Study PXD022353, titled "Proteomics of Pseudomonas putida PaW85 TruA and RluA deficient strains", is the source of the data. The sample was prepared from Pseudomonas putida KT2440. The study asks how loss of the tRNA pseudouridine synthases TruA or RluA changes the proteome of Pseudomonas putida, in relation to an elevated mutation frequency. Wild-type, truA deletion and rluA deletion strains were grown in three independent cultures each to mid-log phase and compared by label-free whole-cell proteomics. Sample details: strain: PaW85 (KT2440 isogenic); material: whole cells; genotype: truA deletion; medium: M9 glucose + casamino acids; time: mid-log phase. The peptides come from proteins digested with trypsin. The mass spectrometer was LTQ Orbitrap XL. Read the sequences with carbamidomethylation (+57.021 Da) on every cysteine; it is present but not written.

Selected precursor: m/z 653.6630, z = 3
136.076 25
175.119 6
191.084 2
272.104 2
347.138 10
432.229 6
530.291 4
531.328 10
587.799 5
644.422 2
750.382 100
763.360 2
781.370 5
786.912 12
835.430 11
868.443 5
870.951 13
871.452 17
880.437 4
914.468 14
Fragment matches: [(175.12, "y1"), (191.08, "a2"), (272.10, "b3-H2O"), (347.14, "b4"), (530.29, "y9++"), (587.80, "y10++"), (750.38, "y13++"), (835.43, "y15++"), (870.95, "y16++"), (871.45, "y16++ M+1"), (914.47, "y17++")]
Assignment: MSAGIPLDDSDRAGWLVR (90%)
PTMs: none | Formula: C84H135N25O27S | Explained intensity: 72% | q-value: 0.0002 | Protein: Gluconokinase (gnuK, Q88HE4) | Protein positions: 48-65 | Protein's organism: Pseudomonas putida | Neutral mass: 1957.967 Da | Stretches of unproven order: P6-D8, S10-V17